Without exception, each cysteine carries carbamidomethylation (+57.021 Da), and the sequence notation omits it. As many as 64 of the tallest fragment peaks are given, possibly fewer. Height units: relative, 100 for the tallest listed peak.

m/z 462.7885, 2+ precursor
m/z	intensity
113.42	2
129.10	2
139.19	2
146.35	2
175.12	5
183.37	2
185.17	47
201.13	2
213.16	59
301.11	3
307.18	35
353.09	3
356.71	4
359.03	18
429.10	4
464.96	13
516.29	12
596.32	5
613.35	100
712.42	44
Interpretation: IVVPQRGR [85%] or none of these [15%]
Precursor mass error: -4.4 ppm
Intensity explained: 86%
Cleavages seen: 4 of 7
Source protein: Protein spinster homolog 1 (SPNS1, Q9H2V7)
Protein's organism: Homo sapiens
Peaks accounted for: 175.12 [y1], 185.17 [a2], 213.16 [b2], 307.18 [y5++], 356.71 [y6++], 516.29 [y4], 596.32 [y5-NH3], 613.35 [y5], 712.42 [y6]

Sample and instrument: Sample organism: Homo sapiens. Digest: trypsin. Fragmentation technique: HCD.